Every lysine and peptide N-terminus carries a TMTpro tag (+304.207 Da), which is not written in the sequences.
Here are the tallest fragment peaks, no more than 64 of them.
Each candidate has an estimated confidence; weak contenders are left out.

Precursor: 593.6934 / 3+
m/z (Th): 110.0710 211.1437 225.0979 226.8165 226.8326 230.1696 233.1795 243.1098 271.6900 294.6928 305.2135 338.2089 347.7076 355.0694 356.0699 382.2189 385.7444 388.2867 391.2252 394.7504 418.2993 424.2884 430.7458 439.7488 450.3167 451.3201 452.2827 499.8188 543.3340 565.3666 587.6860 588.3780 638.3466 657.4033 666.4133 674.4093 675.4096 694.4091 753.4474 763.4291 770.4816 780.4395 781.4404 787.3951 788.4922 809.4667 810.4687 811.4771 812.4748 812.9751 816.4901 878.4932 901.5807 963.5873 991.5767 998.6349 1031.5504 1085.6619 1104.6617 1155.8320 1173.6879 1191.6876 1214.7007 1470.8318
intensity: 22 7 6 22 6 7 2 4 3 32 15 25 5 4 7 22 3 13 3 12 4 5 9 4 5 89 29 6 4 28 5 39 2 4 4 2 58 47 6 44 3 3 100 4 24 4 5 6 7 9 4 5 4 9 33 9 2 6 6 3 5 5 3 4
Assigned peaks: y1 = 451.3201, y2 = 588.3780, y2++ = 294.6928, y3 = 675.4096, y3++ = 338.2089, y4 = 788.4922, y4++ = 394.7504, y5 = 901.5807, y6 = 998.6349, y6++ = 499.8188, y7 = 1085.6619, y7++ = 543.3340, y8 = 1214.7007, b1 = 452.2827, b2 = 565.3666, b3 = 694.4091, b4 = 781.4404, b5 = 878.4932, b6 = 991.5767, b7 = 1104.6617, b8 = 1191.6876, y3-H2O = 657.4033, y4-H2O = 770.4816, y4-H2O++ = 385.7444, b4-H2O = 763.4291, b8-H2O = 1173.6879, a1 = 424.2884, a3 = 666.4133, a4 = 753.4474, a6 = 963.5873, precursor-H2O+++ = 587.6860, int PI = 211.1437, int SH = 225.0979, imm(H) = 110.0710, intact tag = 305.2135
Suggested sequence: FLESPILSHK 0.99
Modified residues: only the fixed ones
Molecular formula: C71[13C]14H137N15[15N]4O21
Monoisotopic mass: 1778.0588 Da
Error: -0.2 ppm
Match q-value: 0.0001
Protein's organism: Bdellovibrio bacteriovorus
Measured neutral mass: 1778.058 Da
Order taken from the database: none

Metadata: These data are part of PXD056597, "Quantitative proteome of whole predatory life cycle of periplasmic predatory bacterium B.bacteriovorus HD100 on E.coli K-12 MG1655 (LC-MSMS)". Organism: Bdellovibrio bacteriovorus HD100. Sample conditions: strain: HD100 and K-12 MG1655; material: cell pellet; genotype: wild type; medium: Ca/HEPES buffer. Digestion: trypsin. The peptides were measured on Orbitrap Fusion Lumos.